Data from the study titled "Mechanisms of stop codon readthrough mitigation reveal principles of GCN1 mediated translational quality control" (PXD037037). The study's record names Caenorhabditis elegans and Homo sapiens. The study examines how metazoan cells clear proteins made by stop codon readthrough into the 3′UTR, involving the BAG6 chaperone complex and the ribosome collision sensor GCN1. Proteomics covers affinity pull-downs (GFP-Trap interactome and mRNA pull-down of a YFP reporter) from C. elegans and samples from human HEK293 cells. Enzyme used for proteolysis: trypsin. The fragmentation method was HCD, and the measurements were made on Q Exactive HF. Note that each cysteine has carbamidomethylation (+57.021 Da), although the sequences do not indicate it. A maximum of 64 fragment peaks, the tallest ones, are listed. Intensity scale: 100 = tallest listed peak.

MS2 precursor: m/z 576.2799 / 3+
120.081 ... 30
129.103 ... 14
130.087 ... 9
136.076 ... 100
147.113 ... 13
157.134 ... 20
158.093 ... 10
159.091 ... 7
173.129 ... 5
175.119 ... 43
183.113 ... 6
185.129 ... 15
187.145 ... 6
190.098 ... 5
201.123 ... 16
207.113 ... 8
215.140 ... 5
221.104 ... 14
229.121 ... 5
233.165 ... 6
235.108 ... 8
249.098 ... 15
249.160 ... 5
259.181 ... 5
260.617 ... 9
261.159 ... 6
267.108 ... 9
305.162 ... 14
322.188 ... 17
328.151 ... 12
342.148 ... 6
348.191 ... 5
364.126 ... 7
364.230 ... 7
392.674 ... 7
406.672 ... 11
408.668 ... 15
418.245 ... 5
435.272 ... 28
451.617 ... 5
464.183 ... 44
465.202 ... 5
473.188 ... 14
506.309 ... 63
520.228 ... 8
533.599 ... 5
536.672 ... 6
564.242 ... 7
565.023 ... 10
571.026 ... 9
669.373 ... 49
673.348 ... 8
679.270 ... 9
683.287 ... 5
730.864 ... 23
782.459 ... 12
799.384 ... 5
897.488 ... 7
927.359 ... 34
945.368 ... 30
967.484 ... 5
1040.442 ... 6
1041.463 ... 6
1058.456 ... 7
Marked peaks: {"y1": 175.119, "y2": 322.188, "y3": 435.272, "y4": 506.309, "y5": 669.373, "y6": 782.459, "y7": 897.488, "y10++": 673.348, "y11++": 730.864, "y12++": 799.384, "b2": 267.108, "b7": 945.368, "b7++": 473.188, "b8": 1058.456, "y1-NH3": 158.093, "y2-NH3": 305.162, "y3-NH3": 418.245, "b2-H2O": 249.098, "b3-H2O": 364.126, "b4-H2O": 520.228, "b4-H2O++": 260.617, "b5-H2O": 683.287, "b5-H2O++": 342.148, "b6-H2O++": 406.672, "b7-H2O": 927.359, "b7-H2O++": 464.183, "b8-H2O": 1040.442, "internal-AL-CO": 157.134, "internal-AL": 185.129, "internal-DL-CO": 201.123, "internal-YA-CO": 207.113, "internal-DL": 229.121, "internal-LF-CO": 233.165, "internal-YA": 235.108, "internal-LF": 261.159, "internal-LYA": 348.191, "internal-DRYE": 564.242, "imm. F": 120.081, "imm. Y": 136.076}
Call: EHDRYEDLYALFR (99%)
Modifications: none; Elemental formula: C78H111N21O24; Theoretical neutral mass: 1725.8111 Da; Mass error: +3.9 ppm; Share of listed intensity explained: 78%; Bond coverage: 10 of 12; Protein match: C3H1-type domain-containing protein (CELE_Y53G8AR.9, Q9N3F7); Protein's organism: Caenorhabditis elegans; Observed mass: 1725.818 Da